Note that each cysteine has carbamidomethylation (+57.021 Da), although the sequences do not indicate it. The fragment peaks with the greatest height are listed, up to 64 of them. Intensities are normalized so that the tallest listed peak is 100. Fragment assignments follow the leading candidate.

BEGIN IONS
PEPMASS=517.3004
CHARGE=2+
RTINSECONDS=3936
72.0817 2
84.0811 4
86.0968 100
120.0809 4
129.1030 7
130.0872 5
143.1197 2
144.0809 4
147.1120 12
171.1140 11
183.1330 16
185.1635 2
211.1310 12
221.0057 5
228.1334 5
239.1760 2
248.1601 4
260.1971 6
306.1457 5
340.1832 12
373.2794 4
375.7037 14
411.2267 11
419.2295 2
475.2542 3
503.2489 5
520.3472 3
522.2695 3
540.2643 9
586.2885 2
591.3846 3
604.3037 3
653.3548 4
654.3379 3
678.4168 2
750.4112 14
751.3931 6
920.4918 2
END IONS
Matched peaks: imm L/I = 86.0968, y6 = 750.4112, y6++ = 375.7037, y1 = 147.1120, int PLE = 340.1832, b2 = 171.1140, y3 = 411.2267, y4 = 540.2643, y1-H2O = 129.1030, int PLEY = 503.2489, y1-NH3 = 130.0872, imm K-NH3 = 84.0811, y5 = 653.3548, y2 = 248.1601, y8 = 920.4918, a2 = 143.1197
Best hit: LGLPLEYTK
Certainty: confident
Chemical formula: C49H80N10O14; Calculated monoisotopic mass: 1032.5855 Da; Mass error: +0.7 ppm; Bonds covered: 8 of 8; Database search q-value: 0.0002; Taxon: Streptococcus pneumoniae
Probably co-isolated: LNESAFLLK, 2+, precursor 517.80. Ions: b2 = 228.1334, y2 = 260.1971, y3 = 373.2794, y4 = 520.3472, y5 = 591.3846, y6 = 678.4168

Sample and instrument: Species in the dataset: Streptococcus pneumoniae TIGR4 and Streptococcus pneumoniae D39. Proteins were digested with trypsin. Mass spectrometer: Q Exactive HF.